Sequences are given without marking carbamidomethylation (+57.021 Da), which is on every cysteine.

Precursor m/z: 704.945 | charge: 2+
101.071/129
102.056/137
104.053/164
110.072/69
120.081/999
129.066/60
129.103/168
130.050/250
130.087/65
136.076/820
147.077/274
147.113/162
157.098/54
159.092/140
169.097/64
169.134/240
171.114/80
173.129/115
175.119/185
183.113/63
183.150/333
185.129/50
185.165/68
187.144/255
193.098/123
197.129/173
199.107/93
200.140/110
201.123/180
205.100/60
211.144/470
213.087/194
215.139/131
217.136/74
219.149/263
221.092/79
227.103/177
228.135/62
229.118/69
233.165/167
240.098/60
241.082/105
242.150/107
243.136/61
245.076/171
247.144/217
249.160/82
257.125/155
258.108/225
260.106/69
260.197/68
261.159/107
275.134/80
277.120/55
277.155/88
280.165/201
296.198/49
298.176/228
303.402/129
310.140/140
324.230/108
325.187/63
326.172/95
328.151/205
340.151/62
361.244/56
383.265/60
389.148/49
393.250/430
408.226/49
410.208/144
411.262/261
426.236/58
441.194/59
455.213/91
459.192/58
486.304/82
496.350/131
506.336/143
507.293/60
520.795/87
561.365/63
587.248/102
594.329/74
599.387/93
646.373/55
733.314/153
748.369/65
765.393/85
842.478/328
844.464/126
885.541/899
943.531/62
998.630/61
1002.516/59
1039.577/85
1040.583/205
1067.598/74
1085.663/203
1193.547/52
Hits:
* LPISIPAGVTVTLK	99%
Modified residues: none; Elemental formula: C66H117N15O18; Theoretical neutral mass: 1407.8701 Da; Bond coverage: 8 of 13; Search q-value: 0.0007; Observed mass: 1407.875 Da; Residues whose order the peaks leave open: L1-P2, P6-V9, T10-V11
Ions assigned:
m/z 147.113: y1
m/z 260.197: y2
m/z 361.244: y3
m/z 561.365: y5
m/z 885.541: y9
m/z 998.630: y10
m/z 1085.663: y11
m/z 211.144: b2
m/z 324.230: b3
m/z 411.262: b4
m/z 129.103: y1-H2O
m/z 130.087: y1-NH3
m/z 393.250: b4-H2O
m/z 506.336: b5-H2O
m/z 183.150: a2
m/z 383.265: a4
m/z 228.135: internal AGV
m/z 280.165: internal PIS-H2O
m/z 298.176: internal PIS
m/z 325.187: internal PAGV
m/z 426.236: internal PAGVT

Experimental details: enzyme=trypsin. Peptides were fragmented with HCD.